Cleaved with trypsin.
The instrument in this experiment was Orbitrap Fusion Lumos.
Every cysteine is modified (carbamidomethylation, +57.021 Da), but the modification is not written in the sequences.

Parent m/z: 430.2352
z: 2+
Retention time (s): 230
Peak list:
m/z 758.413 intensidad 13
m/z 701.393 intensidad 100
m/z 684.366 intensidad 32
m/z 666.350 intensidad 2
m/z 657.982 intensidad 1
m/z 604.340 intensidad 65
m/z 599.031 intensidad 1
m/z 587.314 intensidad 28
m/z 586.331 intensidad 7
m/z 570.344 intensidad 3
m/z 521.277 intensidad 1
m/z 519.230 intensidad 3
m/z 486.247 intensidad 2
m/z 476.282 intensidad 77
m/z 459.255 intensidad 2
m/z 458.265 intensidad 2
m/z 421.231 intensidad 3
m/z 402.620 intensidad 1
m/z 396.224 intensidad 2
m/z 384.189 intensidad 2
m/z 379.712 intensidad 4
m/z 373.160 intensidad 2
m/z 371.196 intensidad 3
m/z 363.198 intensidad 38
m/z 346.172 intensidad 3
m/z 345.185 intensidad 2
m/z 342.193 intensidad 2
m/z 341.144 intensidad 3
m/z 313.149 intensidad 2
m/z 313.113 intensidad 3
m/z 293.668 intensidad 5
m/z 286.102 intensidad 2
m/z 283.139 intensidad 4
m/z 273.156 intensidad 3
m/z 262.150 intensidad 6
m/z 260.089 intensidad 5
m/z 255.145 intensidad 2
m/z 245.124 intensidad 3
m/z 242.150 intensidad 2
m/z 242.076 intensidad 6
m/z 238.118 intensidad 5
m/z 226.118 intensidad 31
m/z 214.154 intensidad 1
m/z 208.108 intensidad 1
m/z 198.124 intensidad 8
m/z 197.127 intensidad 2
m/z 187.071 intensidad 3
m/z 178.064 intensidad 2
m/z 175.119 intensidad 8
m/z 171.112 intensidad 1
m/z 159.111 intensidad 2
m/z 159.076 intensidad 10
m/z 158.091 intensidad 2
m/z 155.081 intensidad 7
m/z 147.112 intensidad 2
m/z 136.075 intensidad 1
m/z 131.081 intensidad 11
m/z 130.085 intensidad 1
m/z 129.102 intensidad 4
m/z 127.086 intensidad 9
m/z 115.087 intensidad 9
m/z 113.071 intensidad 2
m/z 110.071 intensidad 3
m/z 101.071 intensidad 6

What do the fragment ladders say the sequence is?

A precursor at m/z 430.2352 with charge 2+ means a neutral mass of 858.456 Da.

y series (read from the C-terminus; start 19.018, water plus a proton):
y1 175.119: +156.101 = R
y2 262.150: +87.031 = S
y3 363.198: +101.048 = T
y4 476.282: +113.084 = L/I
y5 604.340: +128.058 = Q
y6 701.393: +97.053 = P
y7 758.413: +57.020 = G
MH+ - last y ion: 101.05 = T

b series, N-terminal residue first, counted from a proton (1.007):
b2 159.076: +158.069 = possibly A + S, or G + T (order not shown)
b4 384.189: +225.113 = possibly P + Q (order not shown)

Result: TGPQLTSR, 858.456 Da (calculated). The masses do not tell L from I, so that choice is not read from the ladders.

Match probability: 99%
Ions assigned: 101.071 Imm-Q; 127.086 internal GP-CO; 131.081 a2+; 155.081 internal GP; 158.091 y1-NH3+; 159.076 b2+; 175.119 y1+; 198.124 internal PQ-CO; 214.154 internal QL-CO; 226.118 internal PQ; 238.118 b3-H2O+; 242.150 internal QL; 245.124 y2-NH3+; 262.150 y2+; 283.139 internal GPQ; 293.668 y5-H2O++; 342.193 y6-H2O++; 345.185 y3-H2O+; 346.172 y3-NH3+; 363.198 y3+; 371.196 y7-NH3++; 379.712 y7++; 384.189 b4+; 396.224 internal GPQL; 421.231 precursor-H2O++; 459.255 y4-NH3+; 476.282 y4+; 586.331 y5-H2O+; 587.314 y5-NH3+; 604.340 y5+; 684.366 y6-NH3+; 701.393 y6+; 758.413 y7+